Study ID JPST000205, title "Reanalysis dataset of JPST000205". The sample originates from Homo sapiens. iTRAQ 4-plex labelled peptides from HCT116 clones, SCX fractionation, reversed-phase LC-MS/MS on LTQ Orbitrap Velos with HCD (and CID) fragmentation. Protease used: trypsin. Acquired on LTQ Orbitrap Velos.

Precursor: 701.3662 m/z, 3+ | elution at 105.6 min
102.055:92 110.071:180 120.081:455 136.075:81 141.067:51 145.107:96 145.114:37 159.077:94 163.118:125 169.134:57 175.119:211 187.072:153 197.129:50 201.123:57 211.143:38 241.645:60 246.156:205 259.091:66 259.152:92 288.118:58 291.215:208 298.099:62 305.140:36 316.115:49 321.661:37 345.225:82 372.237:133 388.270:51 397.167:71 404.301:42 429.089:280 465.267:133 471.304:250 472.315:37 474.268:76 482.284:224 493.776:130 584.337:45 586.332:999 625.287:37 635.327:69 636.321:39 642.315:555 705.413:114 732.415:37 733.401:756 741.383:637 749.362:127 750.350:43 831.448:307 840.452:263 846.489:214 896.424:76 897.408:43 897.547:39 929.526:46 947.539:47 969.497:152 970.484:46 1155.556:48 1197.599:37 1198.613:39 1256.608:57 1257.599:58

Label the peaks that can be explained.
y1 +R 175.119 | y2 +A 246.156 | y3 +V 345.225 | y4 +H 482.284 | y4²⁺ 241.645 | y5 +C(+57.02) 642.315 | y5²⁺ 321.661 | y6 +V 741.383 | y7 +V 840.452 | y8 +E 969.497 | y10 +GE 1155.556 | y11 +T 1256.608 | b1 +(+144.10)-N 259.152 | b2 +L 372.237 | b3 +V 471.304 | b4 +D 586.332 | b5 +F 733.401 | b6 +L 846.489 | b7 +T 947.539 | y5-NH3 625.287 | b7-H2O 929.526 | int(TG-H2O) 141.067 | int(TG) 159.077 | int(GE) 187.072 | int(EE) 259.091 | int(TGE) 288.118 | int(C(+57.02)H) 298.099 | int(GEE) 316.115 | int(VC(+57.02)H) 397.167 | imm(E) 102.055 | imm(H) 110.071 | imm(F) 120.081

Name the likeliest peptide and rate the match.
1. (+144.10)-NLVDFLTGEEVVC(+57.02)HVAR 0.99